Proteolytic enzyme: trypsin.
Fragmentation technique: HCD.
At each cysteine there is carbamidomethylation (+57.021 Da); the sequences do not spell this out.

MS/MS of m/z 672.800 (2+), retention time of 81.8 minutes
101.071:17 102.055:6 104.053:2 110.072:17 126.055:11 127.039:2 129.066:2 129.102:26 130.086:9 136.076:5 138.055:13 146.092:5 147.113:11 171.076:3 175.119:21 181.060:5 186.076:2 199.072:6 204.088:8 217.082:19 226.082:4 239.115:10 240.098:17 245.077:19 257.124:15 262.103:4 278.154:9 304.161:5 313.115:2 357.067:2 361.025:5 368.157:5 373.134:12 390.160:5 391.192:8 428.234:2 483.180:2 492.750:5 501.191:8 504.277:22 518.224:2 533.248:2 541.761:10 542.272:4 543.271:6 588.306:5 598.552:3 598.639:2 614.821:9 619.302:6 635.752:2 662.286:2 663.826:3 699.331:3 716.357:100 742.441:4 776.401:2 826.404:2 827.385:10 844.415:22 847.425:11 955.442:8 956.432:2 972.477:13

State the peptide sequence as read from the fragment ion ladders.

With m/z 672.800 and charge 2+, the precursor has a neutral mass of 1343.585 Da.

y-ion ladder, read starting at the C-terminus, from H2O plus a proton (19.018):
y1 175.119: +156.101 = R
y2 304.161: +129.042 = E
y3 391.192: +87.031 = S
y4 504.277: +113.085 = L/I
y5 619.302: +115.025 = D
y6 716.357: +97.055 = P
y7 844.415: +128.058 = Q
y8 972.477: +128.062 = Q
Last y ion to MH+: 372.12 = residues left unassigned

b series | from N-terminus | start H+ (1.007):
b2 245.077: +244.070 = tentatively D + E, or M(+15.99) + P, order unknown
b3 373.134: +128.057 = Q
b4 501.191: +128.057 = Q

From these steps alone: [244.070 Da]QQQPDLSER. Mass does not tell L from I, so L stands for either.

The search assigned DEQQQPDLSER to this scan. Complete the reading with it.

- DE: calculated 244.070, observed 244.070
The peptide's calculated mass is 1343.595 Da.

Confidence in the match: 90%
Fragment annotation:
* 101.071 = Imm-Q
* 102.055 = Imm-E
* 175.119 = y1
* 217.082 = a2
* 245.077 = b2
* 257.124 = int QQ
* 304.161 = y2
* 373.134 = b3
* 391.192 = y3
* 483.180 = b4-H2O
* 501.191 = b4
* 504.277 = y4
* 541.761 = y9-H2O(2+)
* 619.302 = y5
* 699.331 = y6-NH3
* 716.357 = y6
* 826.404 = y7-H2O
* 827.385 = y7-NH3
* 844.415 = y7
* 955.442 = y8-NH3
* 972.477 = y8